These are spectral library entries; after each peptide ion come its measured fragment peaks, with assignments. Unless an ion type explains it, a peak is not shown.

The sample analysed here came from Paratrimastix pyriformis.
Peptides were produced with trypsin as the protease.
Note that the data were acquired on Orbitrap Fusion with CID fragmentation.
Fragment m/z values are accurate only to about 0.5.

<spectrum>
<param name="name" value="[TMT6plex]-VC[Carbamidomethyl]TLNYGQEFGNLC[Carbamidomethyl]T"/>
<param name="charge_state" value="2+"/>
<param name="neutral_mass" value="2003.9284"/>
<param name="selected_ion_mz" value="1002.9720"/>
<peak_mz>1294.8 1726.1 1441.9 1165.7 840.3 817.6 1612.9 980.5 703.3 1188.7 1037.9 711.2 376.3 1302.7 1025.5 564.2 1499.0 1295.7 994.0 841.4 546.3</peak_mz>
<h>100 74 72 56 52 48 45 42 42 32 31 31 28 26 22 22 19 18 18 16 15</h>
<assignment>"b9" "b13" "b10" "b8" "y7" "b5" "b12" "b6" "b4" "y10" "b7" "y6" "y3-NH3" "y11" "y9" "y5" "b11" "b9 isotope" "prec-H2O++" "y7 isotope" "y5-H2O"</assignment>
</spectrum>
Probability: 99%

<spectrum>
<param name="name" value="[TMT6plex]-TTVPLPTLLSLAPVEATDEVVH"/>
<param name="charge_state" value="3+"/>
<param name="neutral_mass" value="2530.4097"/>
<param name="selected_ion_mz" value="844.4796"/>
<peak_mz>719.2 674.7 1095.6 583.7 1166.7 627.1 527.0 1167.7 683.5 531.5 741.4 1366.8 742.4 1279.7 598.3 1367.8</peak_mz>
<h>100 80 73 39 22 19 17 16 10 10 9 5 4 3 3 2</h>
<assignment>"b12++" "b11-H2O++" "y10" "y11++ or b9++" "y11" "b10++" "b8++" "y11 isotope" "b11++" "b3" "b5" "y13" "b5 isotope" "y12" "y5" "y13 isotope"</assignment>
</spectrum>
Probability: 99%